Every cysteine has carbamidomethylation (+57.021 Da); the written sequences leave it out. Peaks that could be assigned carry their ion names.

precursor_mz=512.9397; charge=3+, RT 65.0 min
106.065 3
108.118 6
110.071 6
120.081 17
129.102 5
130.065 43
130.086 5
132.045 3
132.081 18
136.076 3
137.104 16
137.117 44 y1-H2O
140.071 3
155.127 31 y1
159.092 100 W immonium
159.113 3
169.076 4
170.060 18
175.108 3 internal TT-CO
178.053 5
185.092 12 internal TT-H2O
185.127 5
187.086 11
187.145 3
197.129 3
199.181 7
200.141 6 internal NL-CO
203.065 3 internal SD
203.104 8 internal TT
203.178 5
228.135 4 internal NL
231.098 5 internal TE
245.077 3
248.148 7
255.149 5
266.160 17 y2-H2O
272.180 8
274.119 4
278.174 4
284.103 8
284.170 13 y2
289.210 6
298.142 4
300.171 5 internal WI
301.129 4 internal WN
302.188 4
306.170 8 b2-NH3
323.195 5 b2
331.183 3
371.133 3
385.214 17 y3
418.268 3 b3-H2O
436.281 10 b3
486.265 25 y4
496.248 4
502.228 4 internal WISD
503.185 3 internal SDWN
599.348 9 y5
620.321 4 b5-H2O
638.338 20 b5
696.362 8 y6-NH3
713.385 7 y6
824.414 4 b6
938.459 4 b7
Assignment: K[Label:13C(6)15N(2)]WISDWNLTTEK[Label:13C(6)15N(2)] (firm, 99%)
Modified residues: a heavy SILAC label on K1 and a heavy SILAC label on K12
Formula: C58[13C]12H105N13[15N]4O21
Calculated monoisotopic mass: 1535.7955 Da
Matched intensity: 60%
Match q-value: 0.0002
Species: Homo sapiens
Measured neutral mass: 1535.797 Da

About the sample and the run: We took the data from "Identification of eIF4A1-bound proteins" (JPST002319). Species sampled: Homo sapiens. Experimental condition: strain: HEK293; material: cells; extract: streptavidin pulldown; silac mix: light naive cells vs heavy SBP-tagged eIF4A1-expressing cells. Enzymatic digestion was performed using trypsin. The instrument was Q Exactive.